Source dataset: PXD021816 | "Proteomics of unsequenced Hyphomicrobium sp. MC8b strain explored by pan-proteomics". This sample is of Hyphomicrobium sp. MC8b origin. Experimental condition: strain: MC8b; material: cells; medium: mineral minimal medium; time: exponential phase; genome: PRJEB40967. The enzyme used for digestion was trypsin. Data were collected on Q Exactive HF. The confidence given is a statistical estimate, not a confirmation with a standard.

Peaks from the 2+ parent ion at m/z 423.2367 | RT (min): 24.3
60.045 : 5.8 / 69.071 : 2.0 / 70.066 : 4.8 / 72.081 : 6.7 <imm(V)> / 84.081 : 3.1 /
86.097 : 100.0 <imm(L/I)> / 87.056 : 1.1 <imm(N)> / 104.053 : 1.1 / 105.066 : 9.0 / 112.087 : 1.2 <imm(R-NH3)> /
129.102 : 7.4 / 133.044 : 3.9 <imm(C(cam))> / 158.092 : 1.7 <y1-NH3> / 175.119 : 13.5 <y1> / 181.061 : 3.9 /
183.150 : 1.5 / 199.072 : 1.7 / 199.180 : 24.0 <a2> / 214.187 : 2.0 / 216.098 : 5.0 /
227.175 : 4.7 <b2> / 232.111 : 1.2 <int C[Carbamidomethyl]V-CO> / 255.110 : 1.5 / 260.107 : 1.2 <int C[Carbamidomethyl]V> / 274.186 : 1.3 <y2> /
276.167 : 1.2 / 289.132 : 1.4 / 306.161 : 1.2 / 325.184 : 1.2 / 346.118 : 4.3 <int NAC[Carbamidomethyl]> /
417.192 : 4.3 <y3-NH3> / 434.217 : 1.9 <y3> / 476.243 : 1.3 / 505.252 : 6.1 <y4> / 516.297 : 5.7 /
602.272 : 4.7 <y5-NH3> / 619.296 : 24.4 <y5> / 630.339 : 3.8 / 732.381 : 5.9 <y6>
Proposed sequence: LLNAC[Carbamidomethyl]VR
How sure: 0.99
Calculated mass: 844.4589 Da
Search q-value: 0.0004